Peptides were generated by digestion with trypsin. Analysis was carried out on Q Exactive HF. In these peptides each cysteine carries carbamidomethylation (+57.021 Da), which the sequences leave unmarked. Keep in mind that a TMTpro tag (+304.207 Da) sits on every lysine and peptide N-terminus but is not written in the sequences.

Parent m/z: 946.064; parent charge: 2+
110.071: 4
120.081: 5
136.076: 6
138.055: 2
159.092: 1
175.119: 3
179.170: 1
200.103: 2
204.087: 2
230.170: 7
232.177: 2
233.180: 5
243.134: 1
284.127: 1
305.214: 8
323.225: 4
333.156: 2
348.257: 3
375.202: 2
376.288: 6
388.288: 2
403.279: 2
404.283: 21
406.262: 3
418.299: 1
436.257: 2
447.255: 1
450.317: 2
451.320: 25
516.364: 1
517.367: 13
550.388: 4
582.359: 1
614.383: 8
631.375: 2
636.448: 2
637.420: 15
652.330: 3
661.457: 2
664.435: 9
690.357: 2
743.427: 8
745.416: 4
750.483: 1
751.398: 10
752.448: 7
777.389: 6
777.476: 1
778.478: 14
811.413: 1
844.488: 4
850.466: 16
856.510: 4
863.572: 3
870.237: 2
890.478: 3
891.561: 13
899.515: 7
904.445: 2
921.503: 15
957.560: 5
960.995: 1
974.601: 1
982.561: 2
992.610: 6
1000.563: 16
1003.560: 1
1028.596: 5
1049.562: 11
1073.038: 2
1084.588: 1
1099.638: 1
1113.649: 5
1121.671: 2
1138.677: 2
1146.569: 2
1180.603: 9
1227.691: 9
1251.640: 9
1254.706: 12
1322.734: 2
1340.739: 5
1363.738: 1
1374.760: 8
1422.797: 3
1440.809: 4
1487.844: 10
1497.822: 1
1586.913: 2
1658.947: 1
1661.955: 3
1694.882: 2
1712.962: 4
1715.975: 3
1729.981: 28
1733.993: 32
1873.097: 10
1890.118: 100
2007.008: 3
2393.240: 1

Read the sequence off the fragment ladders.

The precursor's neutral mass is 1890.113 Da, given m/z 946.064 and charge 2+.

The y-ion series, read from the C-terminus, with a start of 19.018 (water plus a proton):
y1 451.320: +432.302 = K(+304.21)
y2 550.388: +99.068 = V
y3 637.420: +87.032 = S
y4 752.448: +115.028 = D
y5 899.515: +147.067 = F
y6 1000.563: +101.048 = T
y7 1113.649: +113.086 = L/I
y8 1227.691: +114.042 = N
y9 1374.760: +147.069 = F
y10 1487.844: +113.084 = L/I
The last y ion falls 403.28 short of MH+, which corresponds to V with the terminal +304.21

The b ions, taken from the N-terminus, build up from a proton (1.007):
b1 404.283: +403.276 = V with the terminal +304.21
b2 517.367: +113.084 = L/I
b3 664.435: +147.068 = F
b4 778.478: +114.043 = N
b5 891.561: +113.083 = L/I
b6 992.610: +101.049 = T
b8 1254.706: +262.096 = a mass that would fit D + F, or M + M
b10 1440.809: +186.103 = a mass that would fit S + V
End of the b ladder to MH+ - H2O: 432.30 = K(+304.21)

Peptide matched to the spectrum: VLFNITFDSVK, computed mass 1890.111 Da. These steps cannot tell L from I.

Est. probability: 99%
Assigned peaks:
120.081 Imm-F
305.214 intact tag
375.202 int LFN
376.288 a1
404.283 b1
451.320 y1
517.367 b2
550.388 y2
637.420 y3
664.435 b3
750.483 a4
752.448 y4
778.478 b4
863.572 a5
891.561 b5
899.515 y5
974.601 b6-H2O
982.561 y6-H2O
992.610 b6
1000.563 y6
1113.649 y7
1121.671 b7-H2O
1227.691 y8
1254.706 b8
1374.760 y9
1422.797 b10-H2O
1440.809 b10
1487.844 y10